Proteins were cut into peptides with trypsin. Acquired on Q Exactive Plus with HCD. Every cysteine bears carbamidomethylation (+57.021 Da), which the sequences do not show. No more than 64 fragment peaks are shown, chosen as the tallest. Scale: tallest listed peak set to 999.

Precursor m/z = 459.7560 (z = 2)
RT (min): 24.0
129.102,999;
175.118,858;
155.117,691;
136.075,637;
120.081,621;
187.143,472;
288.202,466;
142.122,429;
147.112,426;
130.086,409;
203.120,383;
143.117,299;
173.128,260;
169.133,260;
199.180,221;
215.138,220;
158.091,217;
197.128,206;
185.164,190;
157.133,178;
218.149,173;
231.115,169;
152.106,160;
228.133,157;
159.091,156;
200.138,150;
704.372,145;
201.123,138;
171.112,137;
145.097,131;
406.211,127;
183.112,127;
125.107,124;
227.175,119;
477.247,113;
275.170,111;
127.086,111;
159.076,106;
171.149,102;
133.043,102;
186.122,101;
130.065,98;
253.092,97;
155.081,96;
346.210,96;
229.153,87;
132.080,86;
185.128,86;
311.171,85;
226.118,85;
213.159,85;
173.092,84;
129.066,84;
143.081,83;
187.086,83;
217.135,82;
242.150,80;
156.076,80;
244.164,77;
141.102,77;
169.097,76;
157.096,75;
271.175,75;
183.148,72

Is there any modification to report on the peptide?
No.

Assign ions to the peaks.
y1-18 at 129.102, y1-17 at 130.086, y1 at 147.112, a2 at 187.143, b2-18 at 197.128, y2-18 at 200.138, y2-17 at 201.123, b2 at 215.138, y2 at 218.149, a3 at 244.164, b4-18 at 311.171, y4 at 406.211, y5 at 477.247, y8 at 704.372

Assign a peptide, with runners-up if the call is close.
1. LTGGLAGMAK [almost certain, 99%]

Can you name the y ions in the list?
y1, y2, y4, y5 and y8.

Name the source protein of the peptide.
Dihydrolipoyl dehydrogenase (lpdA, A0ABX1U3M1, Candidatus Accumulibacter), residues 210 to 219 (other genes whose proteins hold it: 1).

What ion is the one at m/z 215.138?
m/z 215.138, ion b2, the first 2 residues (LT), charge 1+.